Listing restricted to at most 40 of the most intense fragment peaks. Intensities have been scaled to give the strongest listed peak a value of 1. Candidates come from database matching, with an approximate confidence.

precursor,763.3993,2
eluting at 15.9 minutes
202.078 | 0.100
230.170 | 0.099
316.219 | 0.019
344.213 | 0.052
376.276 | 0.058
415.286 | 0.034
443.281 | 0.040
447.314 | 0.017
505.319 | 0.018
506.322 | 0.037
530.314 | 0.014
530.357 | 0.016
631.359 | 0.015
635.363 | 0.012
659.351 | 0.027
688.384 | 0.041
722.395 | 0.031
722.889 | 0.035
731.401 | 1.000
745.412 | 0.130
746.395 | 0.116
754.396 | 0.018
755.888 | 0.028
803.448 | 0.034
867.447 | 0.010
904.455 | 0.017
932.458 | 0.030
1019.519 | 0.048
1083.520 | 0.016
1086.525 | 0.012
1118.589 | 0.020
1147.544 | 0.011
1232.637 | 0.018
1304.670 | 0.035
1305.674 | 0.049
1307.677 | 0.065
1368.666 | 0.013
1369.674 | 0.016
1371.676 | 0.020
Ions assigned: whole tag = 230.170, a1 = 316.219, b1 = 344.213, y1 = 376.276, a2 = 415.286, b2 = 443.281, y2 = 447.314, b3 = 530.314, a4 = 631.359, b4 = 659.351, precursor-CH4SO++ = 731.401, precursor-H2O++ = 754.396, y6-CH4SO = 803.448, y6 = 867.447, a7 = 904.455, b7 = 932.458, y8-CH4SO = 1019.519, y8 = 1083.520, b9-CH4SO = 1086.525, y9-CH4SO = 1118.589
Top hit: [+229.1629]-NVSEGSEM[+15.9949]AK[+229.1629]
Match probability: 0.90
Modified residues: a TMT 6/10/11-plex tag on the N-terminus, oxidation on M8 and a TMT 6/10/11-plex tag on K10
Theoretical neutral mass: 1524.7860 Da
Precursor mass error: -1.2 ppm
Share of listed intensity explained: 67%
Bond coverage: 7 of 9
Protein: PDZ domain-containing protein (EU348_12490, A0A411DNM0)
Residues: 446-455
Residues whose order the peaks leave open: G5-E7

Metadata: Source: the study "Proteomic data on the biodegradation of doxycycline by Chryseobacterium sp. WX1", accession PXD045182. Material from Chryseobacterium sp. P567 was analysed. Conditions of this sample: strain: WX1; material: cells; time: 24 h; medium: doxycycline degradation medium. Digestion of the proteins employed trypsin. The mass spectrometer used was Orbitrap Exploris 480, with HCD as the fragmentation method.